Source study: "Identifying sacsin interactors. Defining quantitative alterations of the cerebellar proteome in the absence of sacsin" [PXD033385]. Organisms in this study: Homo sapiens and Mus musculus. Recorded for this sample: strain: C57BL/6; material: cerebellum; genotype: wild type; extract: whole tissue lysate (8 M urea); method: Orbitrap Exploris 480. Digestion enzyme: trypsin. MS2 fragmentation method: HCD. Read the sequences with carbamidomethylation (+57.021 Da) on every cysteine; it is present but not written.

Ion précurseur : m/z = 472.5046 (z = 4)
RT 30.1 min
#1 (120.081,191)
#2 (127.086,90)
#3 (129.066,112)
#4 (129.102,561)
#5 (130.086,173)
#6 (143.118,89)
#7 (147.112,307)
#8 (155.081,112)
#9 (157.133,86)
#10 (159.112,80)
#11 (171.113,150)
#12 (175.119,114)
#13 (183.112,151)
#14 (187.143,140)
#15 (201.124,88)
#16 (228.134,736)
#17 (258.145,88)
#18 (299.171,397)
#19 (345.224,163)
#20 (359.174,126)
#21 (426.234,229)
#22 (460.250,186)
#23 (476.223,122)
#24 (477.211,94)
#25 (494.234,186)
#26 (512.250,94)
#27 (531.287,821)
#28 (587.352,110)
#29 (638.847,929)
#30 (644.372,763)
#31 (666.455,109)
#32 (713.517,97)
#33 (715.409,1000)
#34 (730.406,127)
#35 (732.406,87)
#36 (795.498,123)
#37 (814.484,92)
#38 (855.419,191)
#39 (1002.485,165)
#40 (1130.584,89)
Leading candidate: QAGPASVPLRTEEEFKK
Estimated confidence: 60%
Observed mass: 1885.989 Da
Peaks accounted for: 147.112 is y1, 638.847 is y10²⁺, 426.234 is y10³⁺, 512.250 is b6, 129.102 is y1-H2O, 130.086 is y1-NH3, 494.234 is b6-H2O, 531.287 is b11-NH3²⁺, 258.145 is internal ASV, 120.081 is immonium F
Likely also present: GAVAIADAVR, 2+, precursor 471.77. Ions: 129.066 is b2, 175.119 is y1, 228.134 is b3, 299.171 is b4, 345.224 is y3, 460.250 is y4, 644.372 is y6, 715.409 is y7, 814.484 is y8